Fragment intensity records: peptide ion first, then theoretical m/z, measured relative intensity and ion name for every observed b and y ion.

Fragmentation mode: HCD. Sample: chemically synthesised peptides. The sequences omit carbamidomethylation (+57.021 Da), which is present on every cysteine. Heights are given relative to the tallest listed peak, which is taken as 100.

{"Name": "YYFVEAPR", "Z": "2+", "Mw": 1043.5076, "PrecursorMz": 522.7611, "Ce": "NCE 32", "peaks": {"175.119": [3, "y1"], "272.172": [5, "y2"], "327.134": [28, "b2"], "343.209": [16, "y3"], "472.251": [32, "y4"], "474.202": [6, "b3"], "571.320": [36, "y5"], "718.388": [100, "y6"], "881.452": [14, "y7"]}}

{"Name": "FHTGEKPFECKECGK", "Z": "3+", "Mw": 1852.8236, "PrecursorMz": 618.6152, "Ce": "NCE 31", "peaks": {"147.113": [5, "y1"], "204.134": [7, "y2"], "285.135": [100, "b2"], "364.165": [12, "y3"], "386.182": [10, "b3"], "391.170": [4, "y6^2"], "399.201": [1, "b7^2"], "472.735": [1, "b8^2"], "493.208": [6, "y4"], "537.256": [2, "b9^2"], "572.246": [3, "b5"], "577.752": [13, "y9^2"], "617.271": [1, "b10^2"], "621.302": [6, "y5"], "641.800": [12, "y10^2"], "700.341": [2, "b6"], "706.321": [2, "y11^2"], "734.832": [21, "y12^2"], "745.840": [2, "b12^2"], "781.333": [12, "y6"], "785.355": [90, "y13^2"], "853.885": [4, "y14^2"], "854.366": [5, "b14^2"], "910.376": [8, "y7"], "1057.444": [5, "y8"], "1154.497": [28, "y9"]}}

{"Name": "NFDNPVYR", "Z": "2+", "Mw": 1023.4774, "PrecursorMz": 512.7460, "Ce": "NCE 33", "peaks": {"175.119": [21, "y1"], "262.119": [27, "b2"], "267.655": [11, "y4^2"], "324.677": [1, "y5^2"], "338.182": [18, "y2"], "377.146": [13, "b3"], "437.251": [9, "y3"], "491.188": [2, "b4"], "534.303": [90, "y4"], "648.346": [76, "y5"], "763.373": [100, "y6"], "910.442": [7, "y7"]}}

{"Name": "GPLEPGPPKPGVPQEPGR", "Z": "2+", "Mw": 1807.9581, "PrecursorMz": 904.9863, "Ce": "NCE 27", "peaks": {"155.081": [4, "b2"], "175.119": [1, "y1"], "268.166": [4, "b3"], "329.193": [13, "y3"], "397.208": [6, "b4"], "458.236": [3, "y4"], "551.282": [3, "b6"], "629.849": [12, "y12^2"], "658.359": [2, "y13^2"], "683.347": [15, "y6"], "706.886": [100, "y14^2"], "771.407": [6, "y15^2"], "827.949": [3, "y16^2"], "873.483": [6, "b9"], "936.490": [18, "y9"], "1126.625": [7, "b12"], "1161.637": [3, "y11"], "1258.690": [5, "y12"], "1315.712": [2, "y13"], "1412.765": [16, "y14"], "1480.779": [5, "b15"]}}

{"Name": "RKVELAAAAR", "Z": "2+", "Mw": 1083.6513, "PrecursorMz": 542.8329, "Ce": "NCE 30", "peaks": {"175.119": [100, "y1"], "285.203": [8, "b2"], "384.740": [20, "b7^2"], "420.259": [24, "b8^2"], "464.782": [18, "y9^2"], "513.314": [71, "b4"], "572.352": [45, "y6"], "697.436": [10, "b6"], "701.394": [19, "y7"], "768.473": [19, "b7"], "800.462": [32, "y8"], "839.510": [18, "b8"], "910.547": [60, "b9"], "928.557": [71, "y9"]}}

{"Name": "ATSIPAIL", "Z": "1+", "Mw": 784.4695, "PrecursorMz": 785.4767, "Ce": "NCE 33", "peaks": {"173.092": [7, "b2"], "245.186": [34, "y2"], "260.124": [8, "b3"], "316.223": [5, "y3"], "373.208": [5, "b4"], "413.276": [100, "y4"], "526.360": [4, "y5"], "541.298": [7, "b6"], "654.382": [1, "b7"]}}

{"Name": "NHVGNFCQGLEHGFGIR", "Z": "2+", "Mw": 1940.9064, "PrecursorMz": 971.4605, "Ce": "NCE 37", "peaks": {"175.119": [16, "y1"], "252.109": [100, "b2"], "345.224": [5, "y3"], "351.178": [22, "b3"], "408.199": [4, "b4"], "492.293": [4, "y4"], "549.314": [15, "y5"], "686.373": [29, "y6"], "815.416": [9, "y7"], "928.500": [5, "y8"], "985.521": [17, "y9"], "1113.580": [11, "y10"], "1273.611": [12, "y11"], "1420.679": [4, "y12"], "1591.743": [35, "y14"], "1690.812": [8, "y15"]}}

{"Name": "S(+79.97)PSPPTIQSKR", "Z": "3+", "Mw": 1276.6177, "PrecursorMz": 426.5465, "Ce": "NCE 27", "peaks": {"175.119": [10, "y1"], "195.627": [2, "y3^2"], "259.656": [3, "y4^2"], "265.058": [7, "b2"], "303.214": [3, "y2"], "316.198": [4, "y5^2"], "352.090": [1, "b3"], "366.722": [3, "y6^2"], "390.246": [30, "y3"], "415.248": [40, "y7^2"], "463.775": [100, "y8^2"], "507.291": [12, "y9^2"], "518.305": [43, "y4"], "555.817": [4, "y10^2"], "631.389": [8, "y5"], "732.436": [7, "y6"], "829.489": [18, "y7"], "926.542": [1, "y8"]}}

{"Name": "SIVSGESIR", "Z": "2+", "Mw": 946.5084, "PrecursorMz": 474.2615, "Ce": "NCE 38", "peaks": {"175.119": [39, "y1"], "201.123": [49, "b2"], "288.203": [3, "y2"], "300.192": [2, "b3"], "375.235": [19, "y3"], "504.278": [3, "y4"], "561.299": [31, "y5"], "648.331": [100, "y6"], "747.400": [98, "y7"]}}

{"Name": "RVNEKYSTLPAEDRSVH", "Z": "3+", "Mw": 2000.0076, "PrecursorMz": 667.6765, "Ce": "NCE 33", "peaks": {"156.077": [43, "y1"], "370.220": [3, "b3"], "371.678": [2, "y6^2"], "395.714": [6, "b6^2"], "439.230": [4, "b7^2"], "455.723": [39, "y8^2"], "498.278": [8, "y4"], "499.262": [16, "b4"], "512.265": [3, "y9^2"], "546.296": [2, "b9^2"], "613.305": [7, "y5"], "627.357": [13, "b5"], "742.348": [9, "y6"], "790.421": [6, "b6"], "813.385": [15, "y7"], "830.426": [5, "b14^2"], "873.942": [5, "b15^2"], "877.453": [3, "b7"], "910.438": [100, "y8"], "923.476": [4, "b16^2"], "978.500": [5, "b8"], "1023.522": [6, "y9"], "1091.584": [9, "b9"], "1124.569": [3, "y10"], "1211.601": [4, "y11"]}}

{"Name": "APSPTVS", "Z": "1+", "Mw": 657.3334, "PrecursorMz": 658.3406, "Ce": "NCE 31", "peaks": {"169.097": [13, "b2"], "205.118": [11, "y2"], "256.129": [16, "b3"], "306.166": [4, "y3"], "353.182": [7, "b4"], "403.219": [100, "y4"], "454.230": [12, "b5"], "490.251": [9, "y5"], "553.298": [35, "b6"], "587.304": [12, "y6"]}}

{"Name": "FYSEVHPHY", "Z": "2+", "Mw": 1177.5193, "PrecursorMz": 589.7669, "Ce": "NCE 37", "peaks": {"182.081": [27, "y1"], "277.130": [2, "y4^2"], "311.139": [15, "b2"], "319.140": [72, "y2"], "416.193": [100, "y3"], "434.701": [3, "y7^2"], "553.252": [6, "y4"], "652.320": [9, "y5"], "763.341": [3, "b6"], "781.363": [4, "y6"], "868.395": [38, "y7"], "1031.458": [7, "y8"]}}

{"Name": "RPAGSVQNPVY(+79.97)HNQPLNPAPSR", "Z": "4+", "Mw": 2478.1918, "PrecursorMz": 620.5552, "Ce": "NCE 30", "peaks": {"175.119": [6, "y1"], "254.161": [7, "b2"], "264.150": [19, "y5^2"], "284.664": [3, "b6^2"], "348.693": [8, "b7^2"], "359.204": [29, "y3"], "382.220": [3, "b4"], "405.714": [13, "b8^2"], "426.240": [7, "y8^2"], "430.241": [7, "y4"], "469.252": [18, "b5"], "500.896": [3, "b13^3"], "527.294": [100, "y5"], "543.583": [17, "b14^3"], "557.266": [6, "y14^3"], "568.320": [29, "b6"], "615.821": [2, "y11^2"], "641.337": [62, "y6"], "693.819": [3, "b12^2"], "696.379": [27, "b7"], "737.335": [9, "y12^2"], "750.841": [16, "b13^2"], "754.421": [6, "y7"], "786.870": [4, "y13^2"], "810.422": [34, "b8"], "814.870": [75, "b14^2"], "835.396": [36, "y14^2"], "851.473": [19, "y8"], "892.417": [10, "y15^2"], "919.939": [6, "b16^2"], "976.960": [9, "b17^2"]}}

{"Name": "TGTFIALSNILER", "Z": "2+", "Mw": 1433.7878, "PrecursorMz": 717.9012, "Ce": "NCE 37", "peaks": {"159.076": [12, "b2"], "175.119": [22, "y1"], "260.124": [27, "b3"], "304.162": [6, "y2"], "407.193": [7, "b4"], "417.246": [6, "y3"], "520.277": [2, "b5"], "530.330": [4, "y4"], "591.314": [1, "b6"], "644.373": [9, "y5"], "731.405": [40, "y6"], "844.489": [39, "y7"], "915.526": [100, "y8"], "1028.610": [35, "y9"], "1175.678": [10, "y10"]}}